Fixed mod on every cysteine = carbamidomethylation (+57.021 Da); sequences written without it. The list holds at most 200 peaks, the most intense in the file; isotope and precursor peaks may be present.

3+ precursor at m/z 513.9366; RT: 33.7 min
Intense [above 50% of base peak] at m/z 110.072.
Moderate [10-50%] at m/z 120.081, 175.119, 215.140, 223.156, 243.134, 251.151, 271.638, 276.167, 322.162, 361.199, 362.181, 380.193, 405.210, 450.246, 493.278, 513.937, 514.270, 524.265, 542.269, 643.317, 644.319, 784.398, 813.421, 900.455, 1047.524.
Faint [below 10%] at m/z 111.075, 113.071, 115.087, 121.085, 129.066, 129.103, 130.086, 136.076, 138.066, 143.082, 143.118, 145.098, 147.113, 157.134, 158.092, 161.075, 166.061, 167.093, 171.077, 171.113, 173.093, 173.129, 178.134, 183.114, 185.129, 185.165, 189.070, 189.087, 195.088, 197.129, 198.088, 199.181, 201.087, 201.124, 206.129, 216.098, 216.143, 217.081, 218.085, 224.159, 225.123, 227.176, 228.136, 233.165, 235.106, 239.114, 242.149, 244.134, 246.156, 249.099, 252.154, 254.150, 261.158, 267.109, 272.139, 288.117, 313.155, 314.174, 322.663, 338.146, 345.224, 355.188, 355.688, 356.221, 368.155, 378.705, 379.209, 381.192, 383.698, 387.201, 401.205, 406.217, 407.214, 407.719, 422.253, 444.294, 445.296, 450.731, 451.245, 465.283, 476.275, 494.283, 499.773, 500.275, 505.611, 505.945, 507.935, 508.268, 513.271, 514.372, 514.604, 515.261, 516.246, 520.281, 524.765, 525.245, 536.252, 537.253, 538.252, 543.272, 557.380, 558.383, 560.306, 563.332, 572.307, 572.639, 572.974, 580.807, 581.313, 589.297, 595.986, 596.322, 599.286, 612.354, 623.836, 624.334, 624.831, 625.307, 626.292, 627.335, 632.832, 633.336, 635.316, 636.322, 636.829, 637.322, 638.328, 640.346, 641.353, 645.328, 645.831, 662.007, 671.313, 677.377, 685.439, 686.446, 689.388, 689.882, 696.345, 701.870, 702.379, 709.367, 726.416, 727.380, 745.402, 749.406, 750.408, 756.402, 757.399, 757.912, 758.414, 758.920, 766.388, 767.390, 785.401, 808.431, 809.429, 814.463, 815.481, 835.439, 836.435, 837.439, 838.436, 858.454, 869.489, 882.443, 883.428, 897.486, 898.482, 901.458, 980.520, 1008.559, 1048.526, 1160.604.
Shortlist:
#1 HLEIFSGITHETR	secure
PTMs: none; Calculated mass: 1538.7841 Da; Precursor mass error: +2.5 ppm; Protein: Cobalt-precorrin-7 (C(5))-methyltransferase (GPY51_10590, A0A6L9JMC8); Residues: 35-47
Annotation:
* 110.07 = immonium H
* 111.08 = immonium H iso1
* 120.08 = immonium F
* 121.09 = immonium F iso1
* 143.12 = internal GI-CO
* 158.09 = y1-NH3
* 171.11 = internal GI
* 175.12 = y1
* 197.13 = internal IT-H2O
* 215.14 = internal IT
* 216.14 = internal IT iso1
* 223.16 = a2
* 224.16 = a2 iso1
* 225.12 = internal LE-H2O
* 233.17 = internal IF-CO
* 235.11 = internal FS
* 239.11 = internal TH
* 243.13 = internal LE
* 244.13 = internal LE iso1
* 249.10 = internal HE-H2O
* 251.15 = b2
* 252.15 = b2 iso1
* 261.16 = internal IF
* 267.11 = internal HE
* 271.64 = y4^2
* 272.14 = y4^2 iso1
* 276.17 = y2
* 313.16 = y5-H2O^2
* 322.16 = y5^2
* 322.66 = y5^2 iso1
* 355.19 = b6-H2O^2
* 355.69 = b6-H2O^2 iso1
* 356.22 = internal LEI
* 362.18 = b3-H2O
* 368.16 = internal THE
* 378.71 = y6^2
* 380.19 = b3
* 381.19 = b3 iso1
* 383.70 = b7-H2O^2
* 387.20 = y3-H2O
* 405.21 = y3
* 406.22 = y3 iso1
* 407.21 = y7^2
* 407.72 = y7^2 iso1
* 450.73 = y8^2
* 465.28 = a4
* 493.28 = b4
* 494.28 = b4 iso1
* 499.77 = b9^2
* 500.28 = b9^2 iso1
* 507.94 = prec-H2O^3
* 508.27 = prec-H2O^3 iso1
* 513.94 = prec^3
* 514.27 = prec^3 iso1
* 514.60 = prec^3 iso2
* 524.27 = y9^2
* 524.77 = y9^2 iso1
* 525.25 = y4-NH3
* 542.27 = y4
* 543.27 = y4 iso1
* 580.81 = y10^2
* 581.31 = y10^2 iso1
* 612.35 = a5
* 625.31 = y5-H2O
* 626.29 = y5-NH3
* 636.32 = y11-H2O^2
* 636.83 = y11-H2O^2 iso1
* 640.35 = b5
* 641.35 = b5 iso1
* 643.32 = y5
* 644.32 = y5 iso1
* 645.33 = y5 iso2
* 701.87 = y12^2
* 709.37 = b6-H2O
* 727.38 = b6
* 756.40 = y6
* 757.40 = y6 iso1
* 766.39 = b7-H2O
* 767.39 = b7-H2O iso1
* 784.40 = b7
* 785.40 = b7 iso1
* 813.42 = y7
* 869.49 = a8
* 882.44 = y8-H2O
* 883.43 = y8-NH3
* 897.49 = b8
* 898.48 = b8 iso1
* 900.46 = y8
* 901.46 = y8 iso1
* 980.52 = b9-H2O
* 1047.52 = y9
* 1048.53 = y9 iso1
* 1160.60 = y10

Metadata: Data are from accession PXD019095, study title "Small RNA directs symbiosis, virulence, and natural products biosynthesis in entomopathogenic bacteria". Species of origin: Photorhabdus laumondii. The digestion used trypsin. Mass spectrometer: Q Exactive.